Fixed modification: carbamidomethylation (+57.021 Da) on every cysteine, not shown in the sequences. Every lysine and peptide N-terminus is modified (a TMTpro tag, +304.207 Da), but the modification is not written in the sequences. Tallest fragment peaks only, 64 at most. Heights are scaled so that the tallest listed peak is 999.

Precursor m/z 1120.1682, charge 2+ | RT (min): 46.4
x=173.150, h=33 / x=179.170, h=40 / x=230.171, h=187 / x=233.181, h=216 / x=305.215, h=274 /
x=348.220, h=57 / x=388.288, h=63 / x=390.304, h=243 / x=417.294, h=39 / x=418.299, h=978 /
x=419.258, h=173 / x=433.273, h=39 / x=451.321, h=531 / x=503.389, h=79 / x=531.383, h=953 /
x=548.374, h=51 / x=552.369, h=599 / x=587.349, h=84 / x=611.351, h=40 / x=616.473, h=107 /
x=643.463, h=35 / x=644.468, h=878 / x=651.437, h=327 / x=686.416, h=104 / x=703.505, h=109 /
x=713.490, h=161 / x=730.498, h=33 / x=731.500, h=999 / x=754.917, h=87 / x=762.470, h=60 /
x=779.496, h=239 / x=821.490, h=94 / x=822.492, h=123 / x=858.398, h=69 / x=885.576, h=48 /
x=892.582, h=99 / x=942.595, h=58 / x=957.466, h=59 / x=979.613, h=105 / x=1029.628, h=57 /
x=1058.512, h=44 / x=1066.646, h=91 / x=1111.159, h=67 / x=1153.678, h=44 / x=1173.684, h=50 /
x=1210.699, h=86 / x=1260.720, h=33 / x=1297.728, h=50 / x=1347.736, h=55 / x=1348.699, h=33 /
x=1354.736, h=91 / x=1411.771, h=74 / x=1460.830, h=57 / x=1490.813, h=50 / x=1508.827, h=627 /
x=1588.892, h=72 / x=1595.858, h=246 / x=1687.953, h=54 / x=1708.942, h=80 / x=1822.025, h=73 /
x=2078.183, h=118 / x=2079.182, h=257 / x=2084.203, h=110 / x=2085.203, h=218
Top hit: LLLSPGGSGSSSLQVTK 0.99
PTMs: only the fixed ones; Theoretical neutral mass: 2238.3080 Da; Precursor mass error: +6.2 ppm; Matched intensity: 79%; Bonds covered: 16 of 16; Residues whose order the peaks leave open: none
Matched peaks: 305.215 is cleaved tag, 390.304 is a1, 418.299 is b1, 451.321 is y1, 503.389 is a2, 531.383 is b2, 552.369 is y2, 616.473 is a3, 644.468 is b3, 651.437 is y3, 703.505 is a4, 713.490 is b4-H2O, 731.500 is b4, 754.917 is y13++, 762.470 is y4-NH3, 779.496 is y4, 885.576 is b6, 892.582 is y5, 942.595 is b7, 979.613 is y6, 1029.628 is b8, 1066.646 is y7, 1111.159 is p-H2O++, 1153.678 is y8, 1173.684 is b10, 1210.699 is y9, 1260.720 is b11, 1297.728 is y10, 1347.736 is b12, 1411.771 is y12, 1460.830 is b13, 1490.813 is y13-H2O, 1508.827 is y13, 1588.892 is b14, 1595.858 is y14, 1687.953 is b15, 1708.942 is y15, 1822.025 is y16

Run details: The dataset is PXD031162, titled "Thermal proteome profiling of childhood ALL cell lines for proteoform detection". Material from Homo sapiens was analysed. Recorded for this sample: material: cells; health: childhood B cell precursor acute lymphoblastic leukemia; extract: soluble protein after heat treatment; fraction: 56. Enzymatic digestion was performed using trypsin. MS2 spectra: HCD, acquired on Q Exactive HF.